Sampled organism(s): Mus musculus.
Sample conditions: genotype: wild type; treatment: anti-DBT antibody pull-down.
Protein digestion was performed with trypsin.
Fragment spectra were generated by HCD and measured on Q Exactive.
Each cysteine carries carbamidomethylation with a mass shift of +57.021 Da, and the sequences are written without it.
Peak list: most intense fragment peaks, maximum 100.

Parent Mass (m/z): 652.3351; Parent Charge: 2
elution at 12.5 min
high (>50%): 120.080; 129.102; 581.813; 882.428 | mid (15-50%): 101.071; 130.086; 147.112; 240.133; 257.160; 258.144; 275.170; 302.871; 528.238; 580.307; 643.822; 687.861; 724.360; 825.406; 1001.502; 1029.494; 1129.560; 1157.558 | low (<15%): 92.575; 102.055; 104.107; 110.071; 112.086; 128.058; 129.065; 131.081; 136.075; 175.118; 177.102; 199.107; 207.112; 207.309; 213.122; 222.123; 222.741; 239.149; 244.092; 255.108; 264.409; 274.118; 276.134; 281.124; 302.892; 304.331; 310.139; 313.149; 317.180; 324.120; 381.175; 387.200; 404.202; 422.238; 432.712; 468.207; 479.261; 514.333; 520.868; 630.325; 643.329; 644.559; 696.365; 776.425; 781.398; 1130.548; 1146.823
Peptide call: [+26.0157]-DRTEPVTGFQK
Confidence: 60%
Other possibilities: anything else, 40%
Assigned peaks:
101.071: imm(Q)
102.055: imm(E)
112.086: imm(R-NH3)
120.080: imm(F)
129.102: y1-H2O
130.086: y1-NH3
147.112: y1
257.160: y2-H2O
258.144: y2-NH3
275.170: y2
276.134: int. FQ
281.124: b2-NH3
313.149: b5^2
387.200: int. RTE
404.202: b7-H2O^2
422.238: y3
432.712: b8-H2O^2
479.261: y4
528.238: b4
580.307: y5
581.813: y10^2
630.325: int. PVTGFQ
643.329: precursor-H2O^2
643.822: precursor-NH3^2
696.365: a6
724.360: b6
776.425: y7
825.406: b7
882.428: b8
1001.502: a9
1029.494: b9
1129.560: a10
1157.558: b10